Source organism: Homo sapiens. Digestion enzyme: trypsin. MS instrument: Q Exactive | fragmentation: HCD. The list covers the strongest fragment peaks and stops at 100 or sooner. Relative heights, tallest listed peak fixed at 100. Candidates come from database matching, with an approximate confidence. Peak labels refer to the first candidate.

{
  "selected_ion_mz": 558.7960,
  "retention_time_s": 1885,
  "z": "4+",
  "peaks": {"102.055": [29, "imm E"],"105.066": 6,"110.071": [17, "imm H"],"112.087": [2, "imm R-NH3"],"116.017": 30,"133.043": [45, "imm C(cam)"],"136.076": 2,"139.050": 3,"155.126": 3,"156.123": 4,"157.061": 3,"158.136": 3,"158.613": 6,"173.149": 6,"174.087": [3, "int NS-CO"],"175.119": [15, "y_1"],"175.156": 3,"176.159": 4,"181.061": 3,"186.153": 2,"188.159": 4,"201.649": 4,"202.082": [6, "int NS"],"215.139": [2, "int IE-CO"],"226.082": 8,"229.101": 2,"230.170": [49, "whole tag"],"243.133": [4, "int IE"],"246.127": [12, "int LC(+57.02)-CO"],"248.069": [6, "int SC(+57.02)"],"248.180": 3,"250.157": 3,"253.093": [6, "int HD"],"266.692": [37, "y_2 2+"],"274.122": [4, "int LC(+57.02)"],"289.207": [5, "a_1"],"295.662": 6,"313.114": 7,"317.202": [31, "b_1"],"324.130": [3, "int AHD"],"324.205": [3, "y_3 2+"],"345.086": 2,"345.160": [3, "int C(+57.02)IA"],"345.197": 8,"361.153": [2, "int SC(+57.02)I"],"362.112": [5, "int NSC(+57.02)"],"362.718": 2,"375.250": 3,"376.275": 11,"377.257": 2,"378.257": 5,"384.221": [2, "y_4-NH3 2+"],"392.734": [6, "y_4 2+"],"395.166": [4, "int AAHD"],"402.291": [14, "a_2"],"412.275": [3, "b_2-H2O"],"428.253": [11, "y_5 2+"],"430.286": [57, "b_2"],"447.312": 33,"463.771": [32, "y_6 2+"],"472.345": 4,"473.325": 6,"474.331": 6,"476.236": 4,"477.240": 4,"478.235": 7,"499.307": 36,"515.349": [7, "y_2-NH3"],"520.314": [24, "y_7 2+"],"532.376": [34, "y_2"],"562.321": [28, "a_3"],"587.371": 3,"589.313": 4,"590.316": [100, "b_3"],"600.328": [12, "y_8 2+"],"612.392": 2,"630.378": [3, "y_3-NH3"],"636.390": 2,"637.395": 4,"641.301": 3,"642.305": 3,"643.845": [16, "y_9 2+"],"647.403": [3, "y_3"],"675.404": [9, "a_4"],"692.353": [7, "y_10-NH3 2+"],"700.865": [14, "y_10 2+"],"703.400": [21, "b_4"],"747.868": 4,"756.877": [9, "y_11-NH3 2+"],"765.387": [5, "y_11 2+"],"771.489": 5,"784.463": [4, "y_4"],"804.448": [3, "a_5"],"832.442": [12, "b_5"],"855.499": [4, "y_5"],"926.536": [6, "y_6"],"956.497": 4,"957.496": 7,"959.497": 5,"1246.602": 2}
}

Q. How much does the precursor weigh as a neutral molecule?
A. The expression (m/z − 1.00728) × 4 evaluates to 2231.155 Da.

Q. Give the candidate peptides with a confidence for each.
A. (+229.16)-SLC(+57.02)IENSC(+57.02)IAAHDK(+229.16)R
ID confidence: 99%